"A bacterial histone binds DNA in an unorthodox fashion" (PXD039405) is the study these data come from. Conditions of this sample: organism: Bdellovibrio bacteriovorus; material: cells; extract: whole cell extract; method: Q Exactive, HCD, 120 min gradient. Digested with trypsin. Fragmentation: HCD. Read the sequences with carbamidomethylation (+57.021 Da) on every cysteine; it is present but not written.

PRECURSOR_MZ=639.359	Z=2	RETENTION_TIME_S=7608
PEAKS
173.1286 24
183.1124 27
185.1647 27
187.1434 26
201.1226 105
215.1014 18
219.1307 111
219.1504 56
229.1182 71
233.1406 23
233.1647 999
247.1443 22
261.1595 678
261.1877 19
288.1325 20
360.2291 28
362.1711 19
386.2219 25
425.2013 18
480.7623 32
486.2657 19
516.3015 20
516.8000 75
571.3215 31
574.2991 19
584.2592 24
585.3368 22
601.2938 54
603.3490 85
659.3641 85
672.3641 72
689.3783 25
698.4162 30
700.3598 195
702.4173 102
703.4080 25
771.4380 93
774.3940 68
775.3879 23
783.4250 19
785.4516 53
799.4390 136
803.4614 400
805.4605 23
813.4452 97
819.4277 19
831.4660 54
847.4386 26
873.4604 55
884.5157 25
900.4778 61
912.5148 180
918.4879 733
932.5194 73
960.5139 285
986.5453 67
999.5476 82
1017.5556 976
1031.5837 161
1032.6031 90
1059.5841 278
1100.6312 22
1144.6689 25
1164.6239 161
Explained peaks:
* 219.13 = y2 +LS
* 603.35 = y5 +REV
* 702.42 = y6 +V
* 803.46 = y7 +T
* 918.49 = y8 +D
* 1017.56 = y9 +V
* 1164.62 = y10 +F
* 261.16 = b2 +LF
* 360.23 = b3 +V
* 831.47 = b7
* 960.51 = b8 +E
* 480.76 = b8²⁺
* 1059.58 = b9 +V
* 201.12 = y2-H2O
* 585.34 = y5-H2O
* 785.45 = y7-H2O
* 900.48 = y8-H2O
* 999.55 = y9-H2O
* 574.30 = y10-NH3²⁺
* 233.16 = a2
* 932.52 = a8
* 1031.58 = a9
* 215.10 = VD internal
* 219.15 = FV-CO internal
* 229.12 = EV internal
* 247.14 = FV internal
* 362.17 = FVD internal
* 486.27 = TVRE internal
Peptide call: LFVDTVREVLS
Certainty: 99%
Modified residues: none | Molecular formula: C58H96N14O18 | Explained intensity: 76% | Bond coverage: 9 of 10 | Organism: Bdellovibrio bacteriovorus | Measured neutral mass: 1276.703 Da | Residues the ladder does not order: L10-S11